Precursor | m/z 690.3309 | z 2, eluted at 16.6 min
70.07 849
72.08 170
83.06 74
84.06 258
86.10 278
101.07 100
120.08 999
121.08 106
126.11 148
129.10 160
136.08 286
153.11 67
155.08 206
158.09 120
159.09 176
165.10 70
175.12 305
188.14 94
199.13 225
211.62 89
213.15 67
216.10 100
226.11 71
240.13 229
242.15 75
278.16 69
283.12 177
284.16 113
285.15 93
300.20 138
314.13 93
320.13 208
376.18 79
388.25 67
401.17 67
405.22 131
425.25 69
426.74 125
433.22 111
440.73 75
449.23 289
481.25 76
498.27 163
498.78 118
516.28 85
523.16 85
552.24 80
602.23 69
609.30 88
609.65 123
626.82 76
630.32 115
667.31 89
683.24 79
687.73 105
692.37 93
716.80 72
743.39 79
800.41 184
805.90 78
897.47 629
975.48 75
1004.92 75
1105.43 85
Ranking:
1) GDFYPGINFGHR | 99%
Intensity explained: 48%; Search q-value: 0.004; Peptide ends: one end was not made by the enzyme; Order not fixed by the main ion series: G1-F3, F9-H11
Labelled peaks: imm(F) = 120.08, imm(P) = 70.07, y8 = 897.47, y1 = 175.12, y8++ = 449.23, imm(Y) = 136.08, imm(L/I) = 86.10, b3 = 320.13, int PG = 155.08, y7 = 800.41, y1-NH3 = 158.09, y5 = 630.32, imm(F) M+1 = 121.08, y4 = 516.28, y6 = 743.39, y8-NH3++ = 440.73

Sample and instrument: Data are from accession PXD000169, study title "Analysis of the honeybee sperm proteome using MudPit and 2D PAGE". Sample organism: Apis mellifera. The sample: material: sperm; time: adult male, 2-3 weeks after emergence; method: MudPIT, strong cation exchange then C18, Agilent QTOF. Digestion protease: trypsin.